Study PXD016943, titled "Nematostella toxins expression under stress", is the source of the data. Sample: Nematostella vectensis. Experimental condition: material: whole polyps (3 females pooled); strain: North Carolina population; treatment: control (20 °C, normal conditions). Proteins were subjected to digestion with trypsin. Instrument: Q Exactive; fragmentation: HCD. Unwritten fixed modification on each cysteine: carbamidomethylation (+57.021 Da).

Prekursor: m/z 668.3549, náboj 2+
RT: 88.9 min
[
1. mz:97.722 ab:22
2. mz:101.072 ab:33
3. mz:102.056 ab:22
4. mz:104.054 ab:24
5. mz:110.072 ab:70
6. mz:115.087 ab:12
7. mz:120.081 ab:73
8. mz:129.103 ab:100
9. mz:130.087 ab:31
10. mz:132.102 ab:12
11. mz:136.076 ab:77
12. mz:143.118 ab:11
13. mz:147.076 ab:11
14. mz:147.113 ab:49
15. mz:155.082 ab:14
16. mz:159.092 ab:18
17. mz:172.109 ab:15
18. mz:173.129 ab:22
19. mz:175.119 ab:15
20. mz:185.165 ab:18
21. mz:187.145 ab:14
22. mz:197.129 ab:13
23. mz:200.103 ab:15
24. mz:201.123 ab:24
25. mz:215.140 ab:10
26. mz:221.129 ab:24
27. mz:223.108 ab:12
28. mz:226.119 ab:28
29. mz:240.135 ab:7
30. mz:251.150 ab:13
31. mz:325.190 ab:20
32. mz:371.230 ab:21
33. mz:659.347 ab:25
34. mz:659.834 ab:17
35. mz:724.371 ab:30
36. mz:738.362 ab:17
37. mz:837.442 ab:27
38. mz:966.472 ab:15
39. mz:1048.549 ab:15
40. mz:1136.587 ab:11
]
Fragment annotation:
147.11 → y1
738.36 → y6
837.44 → y7
966.47 → y8
1136.59 → y10
200.10 → b2
129.10 → y1-18
130.09 → y1-17
101.07 → a1
172.11 → a2
659.35 → precursor-18^2+
659.83 → precursor-17^2+
102.06 → imm E
120.08 → imm F
Likeliest peptide: QAGLEVDSEFIK, probability 70%
Observed mass: 1334.695 Da